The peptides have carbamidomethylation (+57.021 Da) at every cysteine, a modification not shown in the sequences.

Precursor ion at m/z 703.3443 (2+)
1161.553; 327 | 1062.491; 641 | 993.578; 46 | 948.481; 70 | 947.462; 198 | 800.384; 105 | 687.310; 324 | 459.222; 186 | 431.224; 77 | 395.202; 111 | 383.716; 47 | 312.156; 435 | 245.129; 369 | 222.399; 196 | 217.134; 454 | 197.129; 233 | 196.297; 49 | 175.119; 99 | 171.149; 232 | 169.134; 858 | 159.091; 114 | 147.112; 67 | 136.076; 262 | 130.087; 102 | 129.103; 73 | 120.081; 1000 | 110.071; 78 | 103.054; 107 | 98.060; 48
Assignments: 175.119 = y1, 395.202 = y3, 687.310 = y5, 800.384 = y6, 947.462 = y7, 1062.491 = y8, 1161.553 = y9, 245.129 = b2, 459.222 = b4, 217.134 = a2, 169.134 = int PV-CO, 197.129 = int PV, 312.156 = int PVD, 120.081 = imm. F, 136.076 = imm. Y
Sequence: FPVDFIYEGYR (99%)
PTMs: none; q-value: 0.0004; Source protein: Biotin carboxylase (SMACR_09567, A0A8S8ZG96); Residues: 611-621; Taxon: Sordaria macrospora; Measured neutral mass: 1404.674 Da

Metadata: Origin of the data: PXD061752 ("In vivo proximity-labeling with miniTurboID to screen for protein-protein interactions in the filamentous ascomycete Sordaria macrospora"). The material is from Sordaria macrospora. Sample conditions: material: mycelium, biotin affinity-enriched proteins; medium: Biomalt maize medium. Protease for the digest: trypsin. Mass spectrometer: Q Exactive HF. Fragments with a clear isotope pattern were recalculated as singly charged ions.